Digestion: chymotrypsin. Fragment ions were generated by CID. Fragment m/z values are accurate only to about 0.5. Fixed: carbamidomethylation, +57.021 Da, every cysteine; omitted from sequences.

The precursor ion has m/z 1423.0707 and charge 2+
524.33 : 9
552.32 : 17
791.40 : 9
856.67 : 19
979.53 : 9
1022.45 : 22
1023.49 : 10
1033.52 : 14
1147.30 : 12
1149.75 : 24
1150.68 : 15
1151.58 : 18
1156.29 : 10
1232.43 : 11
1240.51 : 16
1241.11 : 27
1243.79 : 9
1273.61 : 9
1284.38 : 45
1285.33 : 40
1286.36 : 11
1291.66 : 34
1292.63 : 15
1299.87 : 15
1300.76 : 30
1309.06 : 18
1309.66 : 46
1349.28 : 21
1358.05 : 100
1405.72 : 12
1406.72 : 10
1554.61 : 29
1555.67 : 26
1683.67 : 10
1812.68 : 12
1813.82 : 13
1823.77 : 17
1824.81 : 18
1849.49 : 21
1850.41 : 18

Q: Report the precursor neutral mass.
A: The expression (m/z − 1.00728) × 2 evaluates to 2844.127 Da.

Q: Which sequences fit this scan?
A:
1. VEHWPEEDECQDEENQKQCQDL (0.99)

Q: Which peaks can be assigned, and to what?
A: a(4) (524.33); b(4) (552.32); y(6) (791.40); b(8) (1022.45); b(8) M+1 (1023.49); y(8) (1033.52); b(9) (1151.58); b(18) 2+ (1156.29); y(19) 2+ (1240.51); y(10)-H2O (1273.61); y(10) (1291.66); y(10) M+1 (1292.63); y(20) 2+ (1309.06); b(12) (1554.61); b(12) M+1 (1555.67); b(13) (1683.67); b(14) (1812.68); b(14) M+1 (1813.82); y(14) (1823.77); y(14) M+1 (1824.81)

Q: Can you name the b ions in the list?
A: b4, b8, b9, b12, b13, b14 and b18.

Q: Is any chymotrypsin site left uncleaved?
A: Count: 0.